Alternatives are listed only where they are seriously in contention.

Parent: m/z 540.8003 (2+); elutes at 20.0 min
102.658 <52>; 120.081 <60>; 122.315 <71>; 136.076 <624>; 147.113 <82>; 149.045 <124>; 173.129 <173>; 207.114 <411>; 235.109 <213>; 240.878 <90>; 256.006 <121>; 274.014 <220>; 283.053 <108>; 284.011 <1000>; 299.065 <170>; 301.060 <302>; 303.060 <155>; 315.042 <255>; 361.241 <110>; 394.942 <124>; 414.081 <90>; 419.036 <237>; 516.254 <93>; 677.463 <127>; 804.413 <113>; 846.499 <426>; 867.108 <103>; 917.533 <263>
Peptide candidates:
1. YAGDVTILTK - very likely, 90%
Chemical formula: C49H81N11O16
Precursor error: -0.2 ppm
Backbone bonds with an ion: 3 of 9
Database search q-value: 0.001
Species: Homo sapiens
Observed mass: 1079.586 Da
Stretches of unproven order: G3-T9
Ion assignments:
mz,ion
147.113,y1
846.499,y8
917.533,y9
235.109,b2
207.114,a2
136.076,Y immonium

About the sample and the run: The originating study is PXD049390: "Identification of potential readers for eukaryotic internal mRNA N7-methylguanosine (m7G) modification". The sample is from Homo sapiens. Conditions of this sample: strain: HepG2; material: cell lysate; extract: biotinylated RNA probe streptavidin pull-down; fraction: gel band 01. Proteins were digested with trypsin. Spectra were acquired on Orbitrap Fusion Lumos.